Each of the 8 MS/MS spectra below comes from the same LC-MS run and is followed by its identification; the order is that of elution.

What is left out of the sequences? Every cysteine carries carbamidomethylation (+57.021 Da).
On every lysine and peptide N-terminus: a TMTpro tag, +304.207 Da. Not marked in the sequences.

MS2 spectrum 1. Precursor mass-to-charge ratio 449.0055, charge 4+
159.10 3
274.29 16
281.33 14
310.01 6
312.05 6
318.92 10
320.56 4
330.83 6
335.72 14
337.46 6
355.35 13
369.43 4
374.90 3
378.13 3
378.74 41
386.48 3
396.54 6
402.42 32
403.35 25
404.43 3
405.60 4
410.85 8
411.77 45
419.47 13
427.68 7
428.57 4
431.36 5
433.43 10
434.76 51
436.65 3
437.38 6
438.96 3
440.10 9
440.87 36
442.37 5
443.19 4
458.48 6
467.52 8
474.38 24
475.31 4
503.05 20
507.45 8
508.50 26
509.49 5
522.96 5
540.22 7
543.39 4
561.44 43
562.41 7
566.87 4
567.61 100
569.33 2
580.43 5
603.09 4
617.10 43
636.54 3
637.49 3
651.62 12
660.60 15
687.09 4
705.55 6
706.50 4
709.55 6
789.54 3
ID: HLQHLAEVSAEVR (0.99)
Ions assigned:
274.29,y2+
281.33,y5++
330.83,y6++
335.72,b6+++
378.74,b7+++
403.35,y3+
404.43,y3+ M+1
410.85,b4++
411.77,b8+++
440.87,b9+++
442.37,b1+
467.52,b5++
474.38,y4+
475.31,y4+ M+1
503.05,b6++
507.45,b11+++
543.39,y5-H2O+
561.44,y5+
562.41,y5+ M+1
567.61,b7++
617.10,b8++
651.62,b9-H2O++
660.60,b9++ or y6+
789.54,y7+

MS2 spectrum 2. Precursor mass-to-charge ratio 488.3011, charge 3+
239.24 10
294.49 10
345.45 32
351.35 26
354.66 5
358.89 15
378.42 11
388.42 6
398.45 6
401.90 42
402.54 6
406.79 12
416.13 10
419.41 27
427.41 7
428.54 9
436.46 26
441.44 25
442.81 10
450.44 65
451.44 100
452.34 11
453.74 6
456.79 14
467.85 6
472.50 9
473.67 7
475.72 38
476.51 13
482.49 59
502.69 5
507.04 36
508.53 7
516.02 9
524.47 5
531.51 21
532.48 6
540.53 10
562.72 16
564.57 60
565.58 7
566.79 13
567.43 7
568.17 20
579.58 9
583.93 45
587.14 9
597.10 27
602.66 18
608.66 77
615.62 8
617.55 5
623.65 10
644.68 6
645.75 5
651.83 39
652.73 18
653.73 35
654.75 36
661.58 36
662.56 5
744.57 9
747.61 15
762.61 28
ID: NIETHLK (0.99)
Ions assigned:
351.35,y3++
401.90,y4++
419.41,b1+
441.44,b5-H2O++
450.44,b5++
451.44,y1+
452.34,y1+ M+1
482.49,prec-H2O+++
507.04,b6++
564.57,y2+
565.58,y2+ M+1
661.58,b3+
662.56,b3+ M+1
744.57,b4-H2O+
762.61,b4+

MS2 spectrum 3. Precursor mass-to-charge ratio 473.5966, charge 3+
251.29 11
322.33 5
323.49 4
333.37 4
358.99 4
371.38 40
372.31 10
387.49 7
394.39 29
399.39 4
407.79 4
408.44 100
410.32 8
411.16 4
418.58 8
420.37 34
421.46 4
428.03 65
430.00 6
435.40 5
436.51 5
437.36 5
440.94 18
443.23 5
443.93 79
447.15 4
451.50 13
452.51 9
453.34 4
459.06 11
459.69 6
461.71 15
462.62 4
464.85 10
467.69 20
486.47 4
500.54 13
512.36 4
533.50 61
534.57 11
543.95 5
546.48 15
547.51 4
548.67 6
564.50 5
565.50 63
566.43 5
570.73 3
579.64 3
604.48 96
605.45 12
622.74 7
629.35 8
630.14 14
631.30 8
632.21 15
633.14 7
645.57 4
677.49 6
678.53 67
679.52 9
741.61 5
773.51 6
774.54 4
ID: MELHALSTGR (0.99)
Ions assigned:
333.37,y3+
371.38,y7++
408.44,a1+ or b4++
420.37,y4+
421.46,y4+ M+1
428.03,y8++
443.93,b5++
467.69,prec-H2O+++
500.54,b6++
533.50,y5+
534.57,y5+ M+1
543.95,b7++
565.50,b2+
566.43,b2+ M+1
604.48,y6+
605.45,y6+ M+1
678.53,b3+
679.52,b3+ M+1
741.61,y7+

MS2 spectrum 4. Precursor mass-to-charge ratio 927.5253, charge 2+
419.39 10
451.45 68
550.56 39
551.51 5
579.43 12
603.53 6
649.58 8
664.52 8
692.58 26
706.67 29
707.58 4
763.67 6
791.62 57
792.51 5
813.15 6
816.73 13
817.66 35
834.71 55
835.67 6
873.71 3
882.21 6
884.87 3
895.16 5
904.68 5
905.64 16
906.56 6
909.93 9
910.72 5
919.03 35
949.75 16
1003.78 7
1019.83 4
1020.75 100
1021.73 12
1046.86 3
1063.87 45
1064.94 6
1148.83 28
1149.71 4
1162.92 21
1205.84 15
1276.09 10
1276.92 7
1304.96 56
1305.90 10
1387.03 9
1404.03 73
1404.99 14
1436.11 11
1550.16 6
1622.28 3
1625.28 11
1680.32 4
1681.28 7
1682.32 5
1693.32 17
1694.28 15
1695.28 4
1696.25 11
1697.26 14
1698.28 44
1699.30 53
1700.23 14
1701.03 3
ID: NCLVNDQGVVK (0.99)
Ions assigned:
419.39,b1+
451.45,y1+
550.56,y2+
579.43,b2+
649.58,y3+
664.52,a3+
692.58,b3+
706.67,y4+
707.58,y4+ M+1
763.67,a4+
791.62,b4+
792.51,b4+ M+1
816.73,y5-H2O+
817.66,y5-NH3+
834.71,y5+
835.67,y5+ M+1
905.64,b5+
906.56,b5+ M+1
949.75,y6+
1003.78,b6-NH3+
1020.75,b6+
1021.73,b6+ M+1
1046.86,y7-NH3+
1063.87,y7+
1064.94,y7+ M+1
1148.83,b7+
1149.71,b7+ M+1
1162.92,y8+
1205.84,b8+
1276.09,y9+
1304.96,b9+
1305.90,b9+ M+1
1404.03,b10+
1404.99,b10+ M+1
1436.11,y10+

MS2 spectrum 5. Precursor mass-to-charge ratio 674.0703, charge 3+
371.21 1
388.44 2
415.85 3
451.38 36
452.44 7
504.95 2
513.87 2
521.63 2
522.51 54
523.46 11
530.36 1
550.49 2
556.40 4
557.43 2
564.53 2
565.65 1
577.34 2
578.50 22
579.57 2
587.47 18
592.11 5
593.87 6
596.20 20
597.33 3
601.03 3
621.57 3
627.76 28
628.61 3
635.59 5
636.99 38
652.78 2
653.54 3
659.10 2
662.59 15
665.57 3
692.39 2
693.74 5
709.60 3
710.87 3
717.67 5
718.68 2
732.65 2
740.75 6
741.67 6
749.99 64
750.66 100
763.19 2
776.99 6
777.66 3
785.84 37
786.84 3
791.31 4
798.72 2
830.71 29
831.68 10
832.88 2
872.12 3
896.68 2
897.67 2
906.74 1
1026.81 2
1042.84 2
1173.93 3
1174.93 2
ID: AVELLPDGTANLAK (0.90)
Ions assigned:
451.38,y1+
452.44,y1+ M+1
522.51,y2+
523.46,y2+ M+1
596.20,y9++
601.03,b9++
627.76,b10-H2O++
635.59,y3+
652.78,y10++
693.74,b11++
717.67,b4+
718.68,b4+ M+1
749.99,b12++
785.84,b13++
830.71,b5+
831.68,b5+ M+1

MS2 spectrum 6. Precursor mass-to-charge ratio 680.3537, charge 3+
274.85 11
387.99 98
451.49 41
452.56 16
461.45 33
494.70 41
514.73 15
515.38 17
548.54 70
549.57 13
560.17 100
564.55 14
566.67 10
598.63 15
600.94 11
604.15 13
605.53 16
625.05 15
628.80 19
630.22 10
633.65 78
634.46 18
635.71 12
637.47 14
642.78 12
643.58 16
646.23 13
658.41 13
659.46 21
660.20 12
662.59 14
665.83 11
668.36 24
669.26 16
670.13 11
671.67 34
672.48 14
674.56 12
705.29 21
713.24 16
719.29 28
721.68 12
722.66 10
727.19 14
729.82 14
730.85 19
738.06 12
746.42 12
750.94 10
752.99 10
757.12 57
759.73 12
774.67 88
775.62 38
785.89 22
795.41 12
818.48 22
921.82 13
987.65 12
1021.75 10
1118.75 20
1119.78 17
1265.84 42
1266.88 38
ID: NEEYFMFPEPK (0.99)
Ions assigned:
274.85,y2++ or b2++
387.99,y4++
451.49,y1+
452.56,y1+ M+1
461.45,y5++
494.70,b5++
548.54,y2+ or b2+
560.17,b6++
633.65,b7++
674.56,prec-H2O+++
746.42,y9++ or b9++
774.67,y4+
775.62,y4+ M+1
921.82,y5+
987.65,b5+
1118.75,b6+
1119.78,b6+ M+1
1265.84,b7+
1266.88,b7+ M+1

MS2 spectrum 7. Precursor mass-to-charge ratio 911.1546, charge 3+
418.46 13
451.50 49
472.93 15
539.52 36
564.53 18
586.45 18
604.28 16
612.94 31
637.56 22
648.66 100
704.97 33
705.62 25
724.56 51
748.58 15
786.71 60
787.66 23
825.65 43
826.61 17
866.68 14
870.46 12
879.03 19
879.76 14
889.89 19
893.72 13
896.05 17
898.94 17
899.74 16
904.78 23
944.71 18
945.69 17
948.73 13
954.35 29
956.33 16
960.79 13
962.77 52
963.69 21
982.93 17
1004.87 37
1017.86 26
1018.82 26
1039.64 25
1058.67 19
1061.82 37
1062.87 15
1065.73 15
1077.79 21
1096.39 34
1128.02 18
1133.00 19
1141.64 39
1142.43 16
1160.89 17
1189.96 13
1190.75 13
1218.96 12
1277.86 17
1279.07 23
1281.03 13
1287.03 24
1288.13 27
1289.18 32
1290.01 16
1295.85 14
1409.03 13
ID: IENSAEEFALYVVHTSGEK (0.99)
Ions assigned:
418.46,b1+
451.50,y1+
539.52,b7++
612.94,b8++
637.56,y3+
648.66,b9++
704.97,b10++
724.56,y4+
748.58,b4+
786.71,b11++
825.65,y5+
826.61,y5+ M+1
944.71,y6-H2O+
948.73,b6+
954.35,b14++
962.77,y6+
963.69,y6+ M+1
1004.87,b15++
1061.82,y7+
1062.87,y7+ M+1
1077.79,b7+
1160.89,y8+
1295.85,b9+
1409.03,b10+

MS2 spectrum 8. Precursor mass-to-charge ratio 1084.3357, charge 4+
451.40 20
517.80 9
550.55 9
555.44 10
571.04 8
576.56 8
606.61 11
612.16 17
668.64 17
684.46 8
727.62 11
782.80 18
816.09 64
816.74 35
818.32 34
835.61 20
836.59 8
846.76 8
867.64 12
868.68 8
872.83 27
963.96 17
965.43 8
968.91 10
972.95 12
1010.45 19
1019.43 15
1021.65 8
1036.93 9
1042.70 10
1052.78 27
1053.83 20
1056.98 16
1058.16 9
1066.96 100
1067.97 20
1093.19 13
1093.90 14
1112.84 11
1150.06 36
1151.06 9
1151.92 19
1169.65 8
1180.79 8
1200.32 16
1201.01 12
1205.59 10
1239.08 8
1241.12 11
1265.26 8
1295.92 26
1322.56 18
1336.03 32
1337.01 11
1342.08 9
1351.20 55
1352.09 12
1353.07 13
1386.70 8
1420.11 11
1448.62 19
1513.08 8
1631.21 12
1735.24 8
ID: YQQQTVVAIDLAGDETIPGSSLLPGHVQAYQEAVK (0.90)
Ions assigned:
451.40,y1+
550.55,y2+
782.80,b11++
816.09,y12++
818.32,b12++
835.61,b4-NH3+
836.59,b4-NH3+ M+1
846.76,b13++
872.83,y13++
972.95,y15++
1052.78,b6+
1053.83,b6+ M+1
1066.96,b17-H2O++
1093.19,y18++
1112.84,y7+
1150.06,y19++
1151.92,b7+
1200.32,y20++
1322.56,y22++
1336.03,b9+
1337.01,b9+ M+1
1342.08,y23-H2O++
1351.20,y23++
1353.07,b23++
1386.70,y24++
1631.21,y12+

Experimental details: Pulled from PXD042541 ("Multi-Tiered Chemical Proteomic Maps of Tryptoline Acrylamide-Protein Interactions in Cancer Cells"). The sample was sourced from Homo sapiens. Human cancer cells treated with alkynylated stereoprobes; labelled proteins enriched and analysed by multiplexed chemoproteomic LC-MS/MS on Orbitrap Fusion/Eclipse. Sample details: strain: Ramos; material: cells. Proteins were cut into peptides with trypsin. Fragmented by CID. Expect fragment mass errors of up to 0.5 m/z.